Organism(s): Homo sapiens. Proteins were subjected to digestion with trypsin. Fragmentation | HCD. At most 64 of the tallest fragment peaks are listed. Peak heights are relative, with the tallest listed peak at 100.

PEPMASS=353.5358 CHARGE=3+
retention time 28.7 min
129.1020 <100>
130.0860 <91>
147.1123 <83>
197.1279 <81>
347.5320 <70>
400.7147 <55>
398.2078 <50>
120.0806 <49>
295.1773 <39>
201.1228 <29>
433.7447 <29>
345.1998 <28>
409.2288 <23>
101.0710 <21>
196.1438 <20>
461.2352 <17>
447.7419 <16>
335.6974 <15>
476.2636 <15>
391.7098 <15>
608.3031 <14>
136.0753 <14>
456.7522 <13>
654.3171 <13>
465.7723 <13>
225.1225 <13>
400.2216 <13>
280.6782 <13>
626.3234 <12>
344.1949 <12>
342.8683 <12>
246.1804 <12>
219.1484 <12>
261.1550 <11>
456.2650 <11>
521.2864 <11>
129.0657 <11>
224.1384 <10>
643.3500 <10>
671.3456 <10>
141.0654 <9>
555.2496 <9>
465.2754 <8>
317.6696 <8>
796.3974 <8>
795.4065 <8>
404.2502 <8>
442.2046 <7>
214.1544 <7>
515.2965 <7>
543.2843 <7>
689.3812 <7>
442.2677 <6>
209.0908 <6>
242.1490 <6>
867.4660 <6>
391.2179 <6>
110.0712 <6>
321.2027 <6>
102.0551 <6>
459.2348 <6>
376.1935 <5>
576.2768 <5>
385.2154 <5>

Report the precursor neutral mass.
1057.586 Da, from (m/z − 1.00728) × 3.

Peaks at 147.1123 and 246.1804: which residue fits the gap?
They sit 99.0681 apart, and that matches valine (V) (residue mass 99.0684).

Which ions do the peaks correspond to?
| m/z | ion |
|---|---|
| 129.10 | y1-H2O |
| 130.09 | y1-NH3 |
| 147.11 | y1 |
| 347.53 | prec-H2O 3+ |
| 400.71 | y7-NH3 2+ |
| 398.21 | b7-H2O 2+ |
| 345.20 | y6 2+ |
| 409.23 | y7 2+ |
| 101.07 | a1 |
| 447.74 | b8-H2O 2+ |
| 456.75 | b8 2+ |
| 465.77 | y8 2+ |
| 225.12 | b2-NH3 |
| 400.22 | y7-H2O 2+ |
| 280.68 | y5 2+ |
| 246.18 | y2 |
| 224.14 | b2-H2O |
| 796.40 | b7-NH3 |
| 795.41 | b7-H2O |
| 404.25 | y4 |
| 214.15 | a2 |
| 242.15 | b2 |
| 102.06 | immonium E |

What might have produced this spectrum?
QLQERTGVK
Chance of being right: 99%
Could also be: none found

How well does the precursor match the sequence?
The m/z should be 353.5366 in theory, so the error is -2.3 ppm.

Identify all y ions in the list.
y1, y2, y4, y5, y6, y7 and y8.